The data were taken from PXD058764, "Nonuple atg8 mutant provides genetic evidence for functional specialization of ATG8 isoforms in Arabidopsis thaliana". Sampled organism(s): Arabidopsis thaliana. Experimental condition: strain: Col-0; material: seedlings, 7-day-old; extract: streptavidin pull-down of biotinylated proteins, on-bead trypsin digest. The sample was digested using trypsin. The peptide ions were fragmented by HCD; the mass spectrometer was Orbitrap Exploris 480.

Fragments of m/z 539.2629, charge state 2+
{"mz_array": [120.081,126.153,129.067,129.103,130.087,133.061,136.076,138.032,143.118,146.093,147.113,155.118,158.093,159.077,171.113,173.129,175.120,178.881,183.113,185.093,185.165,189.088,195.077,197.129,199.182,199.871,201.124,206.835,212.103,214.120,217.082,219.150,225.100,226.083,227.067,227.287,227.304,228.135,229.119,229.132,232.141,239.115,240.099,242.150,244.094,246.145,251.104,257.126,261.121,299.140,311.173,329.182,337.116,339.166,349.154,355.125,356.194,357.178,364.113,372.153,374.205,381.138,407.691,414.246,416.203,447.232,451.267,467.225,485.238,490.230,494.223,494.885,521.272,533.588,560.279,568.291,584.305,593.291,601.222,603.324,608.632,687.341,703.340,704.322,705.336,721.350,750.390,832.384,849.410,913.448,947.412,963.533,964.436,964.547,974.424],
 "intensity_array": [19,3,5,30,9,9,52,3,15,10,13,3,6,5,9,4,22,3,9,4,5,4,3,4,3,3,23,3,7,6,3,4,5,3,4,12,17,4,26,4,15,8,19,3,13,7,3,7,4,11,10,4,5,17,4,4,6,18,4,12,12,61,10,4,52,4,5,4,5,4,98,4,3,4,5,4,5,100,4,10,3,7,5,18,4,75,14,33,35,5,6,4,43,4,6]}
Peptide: LDQQVIC(mmts)GR 99%
Modifications: methylthio (MMTS) blocking on C7
Precursor error: +0.5 ppm
Share of listed intensity explained: 55%
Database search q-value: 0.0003
Residues the ladder does not order: none
Fragment matches:
y1-NH3 158.093
y1 175.120
a2 201.124
internal QV 228.135
b2 229.119
internal QQ-CO 229.132
y2 232.141
internal DQ 244.094
internal QQ 257.126
a3 329.182
b3-H2O 339.166
internal QQV 356.194
b3 357.178
y3-NH3 364.113
internal DQQ 372.153
y3 381.138
b4-H2O 467.225
b4 485.238
y4 494.223
b5 584.305
y5 593.291
y6-NH3 704.322
y6 721.350
y7-NH3 832.384
y7 849.410
y8-NH3 947.412
y8 964.436